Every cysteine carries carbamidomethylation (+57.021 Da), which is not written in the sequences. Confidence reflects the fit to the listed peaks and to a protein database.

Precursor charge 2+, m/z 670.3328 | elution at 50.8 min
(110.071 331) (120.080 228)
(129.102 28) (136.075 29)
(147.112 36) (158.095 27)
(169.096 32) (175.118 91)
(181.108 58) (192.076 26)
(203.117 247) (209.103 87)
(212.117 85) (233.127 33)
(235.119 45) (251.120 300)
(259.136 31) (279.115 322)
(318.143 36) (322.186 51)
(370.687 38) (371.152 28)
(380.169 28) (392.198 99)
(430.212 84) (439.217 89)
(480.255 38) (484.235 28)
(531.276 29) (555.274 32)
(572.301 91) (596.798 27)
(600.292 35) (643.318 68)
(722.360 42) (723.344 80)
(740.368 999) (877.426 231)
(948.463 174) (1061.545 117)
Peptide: FMLAHPYGFTR
Probability: 99%
Could also be: n/a
Calculated mass: 1338.6543 Da
Precursor error: -2.4 ppm
Backbone bonds with an ion: 8 of 10
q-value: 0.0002
Peptide ends: one end was not made by the enzyme
Residues the ladder does not order: G8-T10
Fragment ions: y1 (175.12) | y4 (480.26) | y5 (643.32) | y6 (740.37) | y6++ (370.69) | y7 (877.43) | y7++ (439.22) | y8 (948.46) | y9 (1061.55) | y9++ (531.28) | y10++ (596.80) | b2 (279.12) | b3 (392.20) | b5 (600.29) | y2-NH3 (259.14) | y6-H2O (722.36) | y6-NH3 (723.34) | y7-H2O++ (430.21) | a2 (251.12) | a5 (572.30) | internal-AH-CO (181.11) | internal-AH (209.10) | internal-HP (235.12) | internal-PYG (318.14) | internal-LAH (322.19) | immonium H (110.07) | immonium F (120.08) | immonium Y (136.08)

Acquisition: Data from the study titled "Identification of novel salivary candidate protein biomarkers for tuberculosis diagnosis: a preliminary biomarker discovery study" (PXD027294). The sample material stems from Homo sapiens. The sample: material: saliva. Protease used: trypsin. Fragmentation was carried out by HCD, with Q Exactive as the instrument.